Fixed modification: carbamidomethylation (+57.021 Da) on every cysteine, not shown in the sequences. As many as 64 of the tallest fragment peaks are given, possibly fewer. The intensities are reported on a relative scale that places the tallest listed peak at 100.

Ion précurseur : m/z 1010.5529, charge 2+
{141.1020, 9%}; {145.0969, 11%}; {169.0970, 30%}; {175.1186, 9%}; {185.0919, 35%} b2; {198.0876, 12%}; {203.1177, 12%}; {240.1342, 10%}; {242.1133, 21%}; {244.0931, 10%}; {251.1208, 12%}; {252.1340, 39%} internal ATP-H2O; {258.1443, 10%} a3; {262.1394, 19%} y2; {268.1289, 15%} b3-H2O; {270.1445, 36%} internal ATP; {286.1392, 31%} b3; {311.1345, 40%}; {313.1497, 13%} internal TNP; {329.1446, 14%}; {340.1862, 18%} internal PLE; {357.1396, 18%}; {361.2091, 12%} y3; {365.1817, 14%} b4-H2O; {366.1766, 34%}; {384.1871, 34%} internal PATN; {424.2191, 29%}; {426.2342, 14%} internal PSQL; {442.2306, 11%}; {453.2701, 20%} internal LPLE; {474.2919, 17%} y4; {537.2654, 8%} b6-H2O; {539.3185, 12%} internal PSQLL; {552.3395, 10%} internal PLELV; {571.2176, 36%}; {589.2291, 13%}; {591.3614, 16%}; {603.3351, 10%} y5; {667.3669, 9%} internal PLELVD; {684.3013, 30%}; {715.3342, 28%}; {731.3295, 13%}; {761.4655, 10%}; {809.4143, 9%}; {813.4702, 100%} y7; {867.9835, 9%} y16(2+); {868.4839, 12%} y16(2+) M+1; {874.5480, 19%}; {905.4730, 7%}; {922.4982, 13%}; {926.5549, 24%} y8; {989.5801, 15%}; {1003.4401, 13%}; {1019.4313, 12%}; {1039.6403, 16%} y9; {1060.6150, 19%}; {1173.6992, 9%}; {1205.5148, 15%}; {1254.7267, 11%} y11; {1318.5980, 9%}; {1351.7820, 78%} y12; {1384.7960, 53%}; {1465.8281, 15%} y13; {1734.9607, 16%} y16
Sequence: (+42.01)-AATPATNPSQLLPLELVDK
How sure: almost certain, 99%
Modifications: acetylation on the N-terminus | Chemical formula: C90H150N22O30 | Precursor error: +1.2 ppm | Bond coverage: 12 of 18

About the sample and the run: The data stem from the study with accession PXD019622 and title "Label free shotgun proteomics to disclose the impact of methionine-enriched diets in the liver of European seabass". The sample originates from Dicentrarchus labrax. Digested with trypsin. Instrument of acquisition: Q Exactive.